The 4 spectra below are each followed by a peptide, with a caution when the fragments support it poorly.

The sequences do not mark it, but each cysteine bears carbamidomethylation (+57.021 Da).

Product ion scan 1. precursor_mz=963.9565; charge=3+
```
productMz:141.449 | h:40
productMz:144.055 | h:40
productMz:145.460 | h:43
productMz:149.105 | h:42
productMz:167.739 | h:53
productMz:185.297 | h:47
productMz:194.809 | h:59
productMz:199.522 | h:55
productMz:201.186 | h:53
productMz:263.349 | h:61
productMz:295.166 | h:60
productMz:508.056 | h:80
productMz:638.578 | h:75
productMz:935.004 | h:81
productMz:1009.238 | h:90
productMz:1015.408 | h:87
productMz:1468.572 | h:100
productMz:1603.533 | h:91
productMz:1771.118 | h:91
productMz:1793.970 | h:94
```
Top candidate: not identified
Observed mass: 2888.848 Da

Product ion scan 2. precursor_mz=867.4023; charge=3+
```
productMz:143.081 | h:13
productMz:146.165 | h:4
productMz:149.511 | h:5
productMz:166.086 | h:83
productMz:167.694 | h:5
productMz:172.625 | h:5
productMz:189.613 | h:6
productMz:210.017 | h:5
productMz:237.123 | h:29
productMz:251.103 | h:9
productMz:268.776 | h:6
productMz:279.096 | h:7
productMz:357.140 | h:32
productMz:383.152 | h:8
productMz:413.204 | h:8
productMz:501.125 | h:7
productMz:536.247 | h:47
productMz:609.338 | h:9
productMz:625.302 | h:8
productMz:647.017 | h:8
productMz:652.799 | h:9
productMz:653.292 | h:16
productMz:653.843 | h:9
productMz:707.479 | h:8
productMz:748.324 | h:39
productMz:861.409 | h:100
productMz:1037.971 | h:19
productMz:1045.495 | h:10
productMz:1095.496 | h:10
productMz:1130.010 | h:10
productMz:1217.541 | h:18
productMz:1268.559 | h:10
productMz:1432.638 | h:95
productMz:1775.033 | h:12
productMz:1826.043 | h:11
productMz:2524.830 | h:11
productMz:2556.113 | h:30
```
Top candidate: unidentified
Observed mass: 2599.185 Da

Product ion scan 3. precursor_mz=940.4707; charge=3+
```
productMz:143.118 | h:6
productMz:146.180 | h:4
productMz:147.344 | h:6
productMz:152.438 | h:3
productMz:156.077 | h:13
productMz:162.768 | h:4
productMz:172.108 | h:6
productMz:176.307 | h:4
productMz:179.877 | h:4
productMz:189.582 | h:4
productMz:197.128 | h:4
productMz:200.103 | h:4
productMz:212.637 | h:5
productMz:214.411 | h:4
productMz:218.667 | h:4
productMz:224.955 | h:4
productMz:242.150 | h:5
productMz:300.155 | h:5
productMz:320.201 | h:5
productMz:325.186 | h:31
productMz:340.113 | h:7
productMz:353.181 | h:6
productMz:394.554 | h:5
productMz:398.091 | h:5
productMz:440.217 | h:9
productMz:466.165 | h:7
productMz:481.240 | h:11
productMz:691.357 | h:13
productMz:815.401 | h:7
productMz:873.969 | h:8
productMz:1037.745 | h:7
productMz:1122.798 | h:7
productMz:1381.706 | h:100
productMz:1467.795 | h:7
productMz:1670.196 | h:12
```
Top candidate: none found
Observed mass: 2818.390 Da

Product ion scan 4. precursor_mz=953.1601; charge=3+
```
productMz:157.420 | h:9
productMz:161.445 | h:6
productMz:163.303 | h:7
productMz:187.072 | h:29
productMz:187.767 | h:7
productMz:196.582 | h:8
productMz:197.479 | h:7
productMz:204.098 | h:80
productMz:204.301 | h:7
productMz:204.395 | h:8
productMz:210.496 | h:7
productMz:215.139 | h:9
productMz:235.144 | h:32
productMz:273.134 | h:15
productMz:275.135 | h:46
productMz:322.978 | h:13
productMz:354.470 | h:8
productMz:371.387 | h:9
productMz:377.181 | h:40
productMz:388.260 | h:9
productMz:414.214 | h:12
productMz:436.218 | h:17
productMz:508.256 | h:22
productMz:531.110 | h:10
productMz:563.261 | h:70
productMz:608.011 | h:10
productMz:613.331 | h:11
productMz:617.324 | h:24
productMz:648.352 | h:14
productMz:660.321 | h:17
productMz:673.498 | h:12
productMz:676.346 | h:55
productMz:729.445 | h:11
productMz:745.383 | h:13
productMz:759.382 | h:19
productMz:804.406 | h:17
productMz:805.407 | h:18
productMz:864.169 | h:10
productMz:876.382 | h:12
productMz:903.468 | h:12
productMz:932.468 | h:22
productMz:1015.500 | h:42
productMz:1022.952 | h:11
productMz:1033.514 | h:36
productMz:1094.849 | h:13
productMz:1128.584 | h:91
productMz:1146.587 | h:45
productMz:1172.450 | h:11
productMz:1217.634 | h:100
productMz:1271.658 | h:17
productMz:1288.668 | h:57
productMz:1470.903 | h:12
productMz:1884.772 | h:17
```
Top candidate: no reliable match
Observed mass: 2856.458 Da

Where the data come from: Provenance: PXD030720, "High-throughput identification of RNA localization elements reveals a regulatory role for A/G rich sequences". The sample was taken from Mus musculus. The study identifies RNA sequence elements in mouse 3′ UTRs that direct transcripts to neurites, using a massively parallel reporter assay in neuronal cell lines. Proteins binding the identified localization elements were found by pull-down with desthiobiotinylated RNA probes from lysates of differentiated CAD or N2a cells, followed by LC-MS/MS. Digest: trypsin. Analysis was carried out on Q Exactive HF. Fragment peaks have been charge-reduced to 1+ wherever their charge could be determined.